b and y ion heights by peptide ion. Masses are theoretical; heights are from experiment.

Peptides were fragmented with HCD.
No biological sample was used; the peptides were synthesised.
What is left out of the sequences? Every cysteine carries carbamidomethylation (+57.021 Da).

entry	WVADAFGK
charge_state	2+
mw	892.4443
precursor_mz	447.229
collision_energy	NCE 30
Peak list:
peak 147.113 5 y1
peak 204.134 29 y2
peak 286.155 9 b2
peak 351.203 24 y3
peak 422.240 26 y4
peak 537.267 19 y5
peak 608.304 100 y6
peak 707.372 47 y7

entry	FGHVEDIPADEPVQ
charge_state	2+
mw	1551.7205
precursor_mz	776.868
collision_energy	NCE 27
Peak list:
peak 147.076 41 y1
peak 246.145 7 y2
peak 342.156 4 b3
peak 343.198 72 y3
peak 441.224 7 b4
peak 448.219 1 b8 2+
peak 472.240 4 y4
peak 483.738 1 b9 2+
peak 541.251 5 b10 2+
peak 570.267 6 b5
peak 587.267 1 y5
peak 605.772 7 b11 2+
peak 654.299 9 b12 2+
peak 658.304 1 y6
peak 685.294 22 b6
peak 703.833 1 b13 2+
peak 755.357 35 y7
peak 798.378 100 b7
peak 868.441 1 y8
peak 895.431 3 b8
peak 966.468 9 b9
peak 983.468 1 y9
peak 1081.495 13 b10
peak 1210.537 64 b11
peak 1307.590 1 b12
peak 1405.659 1 y13
peak 1406.659 14 b13

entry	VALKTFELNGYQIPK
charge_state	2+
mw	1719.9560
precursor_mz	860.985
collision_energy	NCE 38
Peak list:
peak 147.113 31 y1
peak 171.113 37 b2
peak 244.166 100 y2
peak 284.197 8 b3
peak 357.250 6 y3
peak 513.340 12 b5
peak 932.520 6 y8
peak 1016.578 6 b9
peak 1073.599 8 b10
peak 1208.631 6 y10
peak 1236.662 5 b11
peak 1309.679 6 y11

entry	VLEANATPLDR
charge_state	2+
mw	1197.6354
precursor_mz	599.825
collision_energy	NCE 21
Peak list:
peak 175.119 6 y1
peak 213.160 83 b2
peak 290.146 5 y2
peak 342.202 43 b3
peak 393.709 1 y7 2+
peak 403.230 2 y3
peak 413.239 28 b4
peak 429.227 1 y8 2+
peak 493.749 45 y9 2+
peak 500.283 100 y4
peak 527.282 17 b5
peak 550.291 27 y10 2+
peak 598.320 27 b6
peak 601.330 92 y5
peak 672.367 44 y6
peak 699.367 19 b7
peak 786.410 59 y7
peak 857.448 61 y8
peak 909.504 1 b9
peak 986.490 80 y9
peak 1024.531 2 b10
peak 1099.574 3 y10

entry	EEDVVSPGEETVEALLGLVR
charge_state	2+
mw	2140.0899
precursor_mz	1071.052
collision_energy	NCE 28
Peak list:
peak 175.119 7 y1
peak 259.092 8 b2
peak 274.187 6 y2
peak 374.119 35 b3
peak 387.271 2 y3
peak 444.293 27 y4
peak 473.188 61 b4
peak 557.377 14 y5
peak 572.256 31 b5
peak 659.288 24 b6
peak 670.461 10 y6
peak 741.498 12 y7
peak 741.912 58 y14 2+
peak 785.428 39 y15 2+
peak 813.362 2 b8
peak 870.541 19 y8
peak 942.405 2 b9
peak 969.609 10 y9
peak 1199.699 16 y11
peak 1328.742 4 y12
peak 1385.763 11 y13
peak 1482.816 100 y14
peak 1569.848 51 y15
peak 1668.917 11 y16

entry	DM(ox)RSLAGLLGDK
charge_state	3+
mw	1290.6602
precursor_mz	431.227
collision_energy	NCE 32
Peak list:
peak 147.113 48 y1
peak 210.089 4 b3 2+
peak 216.626 5 y4 2+
peak 253.605 15 b4 2+
peak 262.140 27 y2
peak 273.168 3 y5 2+
peak 319.161 100 y3
peak 419.171 10 b3
peak 432.245 96 y4
peak 506.203 36 b4
peak 515.306 7 y10 2+
peak 545.329 17 y5
peak 602.351 69 y6
peak 619.287 34 b5
peak 673.388 37 y7
peak 690.324 7 b6
peak 747.345 35 b7
peak 860.429 8 b8

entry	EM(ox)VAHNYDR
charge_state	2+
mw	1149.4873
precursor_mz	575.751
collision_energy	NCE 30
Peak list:
peak 175.119 36 y1
peak 277.085 26 b2
peak 290.146 4 y2
peak 352.659 20 y5 2+
peak 376.154 5 b3
peak 388.178 14 y6 2+
peak 437.712 15 y7 2+
peak 453.209 13 y3
peak 511.230 14 y8 2+
peak 567.252 100 y4
peak 704.311 47 y5
peak 775.348 56 y6
peak 874.417 46 y7
peak 1021.452 9 y8

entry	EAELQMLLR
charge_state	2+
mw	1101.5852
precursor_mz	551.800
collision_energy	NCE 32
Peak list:
peak 175.119 27 y1
peak 201.087 23 b2
peak 288.203 30 y2
peak 330.130 18 b3
peak 330.697 2 y5 2+
peak 387.239 3 y6 2+
peak 401.287 35 y3
peak 443.214 2 b4
peak 487.279 1 y8 2+
peak 532.328 93 y4
peak 571.272 1 b5
peak 660.386 100 y5
peak 702.313 1 b6
peak 773.470 53 y6
peak 902.513 35 y7
peak 973.550 5 y8

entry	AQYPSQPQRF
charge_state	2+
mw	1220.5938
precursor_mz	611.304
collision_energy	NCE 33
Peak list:
peak 166.086 1 y1
peak 200.103 59 b2
peak 322.187 2 y2
peak 363.166 7 b3
peak 430.225 14 y7 2+
peak 450.246 1 y3
peak 460.219 1 b4
peak 511.756 10 y8 2+
peak 547.299 26 y4
peak 675.357 5 y5
peak 762.389 14 y6
peak 859.442 100 y7
peak 1022.505 35 y8

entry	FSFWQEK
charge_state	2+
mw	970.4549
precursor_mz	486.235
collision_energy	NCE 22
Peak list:
peak 147.113 4 y1
peak 235.108 51 b2
peak 276.155 5 y2
peak 369.184 19 y5 2+
peak 382.176 3 b3
peak 404.214 8 y3
peak 412.701 3 y6 2+
peak 568.255 2 b4
peak 590.293 36 y4
peak 696.314 1 b5
peak 737.362 100 y5
peak 824.394 59 y6

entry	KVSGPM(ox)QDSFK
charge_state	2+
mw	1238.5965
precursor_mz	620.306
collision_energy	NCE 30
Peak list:
peak 147.113 28 y1
peak 228.171 19 b2
peak 294.181 9 y2
peak 315.203 6 b3
peak 372.224 2 b4
peak 381.213 24 y3
peak 430.203 1 b8 2+
peak 434.697 10 y7 2+
peak 463.208 5 y8 2+
peak 496.240 6 y4
peak 506.724 15 y9 2+
peak 556.258 4 y10 2+
peak 624.299 4 y5
peak 771.334 2 y6
peak 859.398 11 b8
peak 868.387 11 y7
peak 925.408 20 y8
peak 946.430 9 b9
peak 1012.440 100 y9
peak 1093.498 11 b10
peak 1111.509 29 y10

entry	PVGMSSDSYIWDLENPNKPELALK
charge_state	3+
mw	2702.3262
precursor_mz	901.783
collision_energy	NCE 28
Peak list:
peak 147.113 21 y1
peak 197.128 66 b2
peak 254.150 42 b3
peak 260.197 15 y2
peak 385.190 11 b4
peak 472.222 7 b5
peak 505.306 21 y9 2+
peak 562.327 8 y10 2+
peak 670.413 31 y6
peak 674.281 9 b7
peak 683.390 10 y12 2+
peak 833.944 15 y14 2+
peak 924.377 12 b9
peak 972.017 11 y16 2+
peak 1009.604 43 y9
peak 1015.533 17 y17 2+
peak 1037.461 28 b10
peak 1073.047 15 y18 2+
peak 1116.563 26 y19 2+
peak 1160.079 49 y20 2+
peak 1225.599 14 y21 2+
peak 1252.690 15 y11
peak 1254.110 100 y22 2+
peak 1303.644 21 y23 2+
peak 1338.567 17 b12